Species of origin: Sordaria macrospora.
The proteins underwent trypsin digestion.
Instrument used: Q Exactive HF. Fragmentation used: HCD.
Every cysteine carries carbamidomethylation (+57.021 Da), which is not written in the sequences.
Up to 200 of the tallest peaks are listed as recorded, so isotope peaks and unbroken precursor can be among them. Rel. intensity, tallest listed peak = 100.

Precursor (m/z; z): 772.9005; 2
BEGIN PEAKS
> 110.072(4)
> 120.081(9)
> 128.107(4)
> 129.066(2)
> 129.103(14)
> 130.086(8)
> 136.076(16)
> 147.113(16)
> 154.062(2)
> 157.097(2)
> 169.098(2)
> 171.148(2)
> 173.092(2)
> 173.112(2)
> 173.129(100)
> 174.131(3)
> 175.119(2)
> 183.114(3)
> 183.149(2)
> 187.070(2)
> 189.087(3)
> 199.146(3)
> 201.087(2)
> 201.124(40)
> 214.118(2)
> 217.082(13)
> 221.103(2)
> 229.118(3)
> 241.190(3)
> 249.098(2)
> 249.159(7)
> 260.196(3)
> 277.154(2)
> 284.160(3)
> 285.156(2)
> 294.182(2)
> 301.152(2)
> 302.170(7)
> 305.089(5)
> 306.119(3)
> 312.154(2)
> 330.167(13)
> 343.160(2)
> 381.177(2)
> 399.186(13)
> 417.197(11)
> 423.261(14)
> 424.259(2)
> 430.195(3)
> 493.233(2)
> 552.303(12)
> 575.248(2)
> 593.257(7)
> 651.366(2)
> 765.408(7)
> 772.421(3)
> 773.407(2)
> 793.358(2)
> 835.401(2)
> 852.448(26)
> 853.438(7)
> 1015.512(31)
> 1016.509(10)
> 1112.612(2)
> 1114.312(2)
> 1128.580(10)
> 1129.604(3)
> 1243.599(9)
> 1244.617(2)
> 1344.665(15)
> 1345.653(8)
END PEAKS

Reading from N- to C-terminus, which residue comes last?
K, lysine.

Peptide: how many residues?
13 amino acid residues.

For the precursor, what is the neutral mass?
With 1.00728 as the proton mass, (m/z − 1.00728) × 2 = 1543.786 Da.

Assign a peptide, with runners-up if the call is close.
SITDLYSNVEYIK
Est. probability: 99%

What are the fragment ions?
129.103	y1-18
130.086	y1-17
136.076	imm(Y)
147.113	y1
173.129	a2
174.131	a2 iso1
183.114	b2-18
189.087	int(TD-28)
201.124	b2
214.118	int(NV)
217.082	int(TD)
229.118	int(DL)
249.159	int(LY-28)
260.196	y2
277.154	int(LY)
284.160	b3-18
301.152	int(SNV)
302.170	b3
312.154	int(ITD-18)
330.167	int(ITD)
343.160	int(NVE)
399.186	b4-18
417.197	b4
423.261	y3
430.195	int(SNVE)
552.303	y4
651.366	y5
765.408	y6
852.448	y7
1015.512	y8
1016.509	y8 iso1
1128.580	y9
1243.599	y10
1344.665	y11

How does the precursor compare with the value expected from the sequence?
The calculated value is m/z 772.8958, and the resulting error is +6.1 ppm.

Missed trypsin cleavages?
None.

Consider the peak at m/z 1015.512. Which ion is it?
The peak at m/z 1015.512 is assigned to y8, which represents the last 8 residues (YSNVEYIK), charge 1+.

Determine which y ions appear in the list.
y1, y2, y3, y4, y5, y6, y7, y8, y9, y10 and y11.